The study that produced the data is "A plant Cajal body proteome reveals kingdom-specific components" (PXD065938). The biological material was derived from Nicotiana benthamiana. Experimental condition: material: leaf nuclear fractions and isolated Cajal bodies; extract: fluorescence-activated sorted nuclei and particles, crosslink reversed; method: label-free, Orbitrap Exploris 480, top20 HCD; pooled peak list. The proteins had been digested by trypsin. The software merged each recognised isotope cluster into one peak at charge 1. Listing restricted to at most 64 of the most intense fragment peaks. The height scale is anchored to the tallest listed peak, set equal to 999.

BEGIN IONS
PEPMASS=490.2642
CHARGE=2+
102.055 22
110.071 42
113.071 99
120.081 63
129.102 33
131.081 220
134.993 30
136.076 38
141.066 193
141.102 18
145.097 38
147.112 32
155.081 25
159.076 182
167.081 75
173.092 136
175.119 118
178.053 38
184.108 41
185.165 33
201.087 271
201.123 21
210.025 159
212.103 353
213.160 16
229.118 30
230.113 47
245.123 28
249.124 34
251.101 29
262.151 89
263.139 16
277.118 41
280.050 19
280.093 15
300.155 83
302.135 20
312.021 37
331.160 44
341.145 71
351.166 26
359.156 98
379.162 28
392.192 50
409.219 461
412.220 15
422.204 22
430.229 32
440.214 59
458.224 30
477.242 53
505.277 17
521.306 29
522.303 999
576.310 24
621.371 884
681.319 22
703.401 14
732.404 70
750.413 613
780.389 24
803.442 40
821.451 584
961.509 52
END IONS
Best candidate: GTAEVIFSR
Confidence: 99%
Mods: none | Calculated mass: 978.5134 Da | Precursor error: +0.4 ppm | Matched intensity: 85% | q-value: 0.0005 | Residues the ladder does not order: G1-T2
Ions assigned:
  102.055 immonium E
  120.081 immonium F
  131.081 a2
  141.066 b2-H2O
  145.097 TA-CO internal
  155.081 TA-H2O internal
  159.076 b2
  173.092 TA internal
  175.119 y1
  185.165 VI-CO internal
  201.087 AE internal
  201.123 EV-CO internal
  212.103 b3-H2O
  213.160 VI internal
  229.118 EV internal
  230.113 b3
  245.123 y2-NH3
  262.151 y2
  300.155 AEV internal
  302.135 TAE internal
  331.160 a4
  341.145 b4-H2O
  359.156 b4
  392.192 y3-NH3
  409.219 y3
  430.229 a5
  440.214 b5-H2O
  458.224 b5
  505.277 y4-NH3
  522.303 y4
  621.371 y5
  732.404 y6-H2O
  750.413 y6
  803.442 y7-H2O
  821.451 y7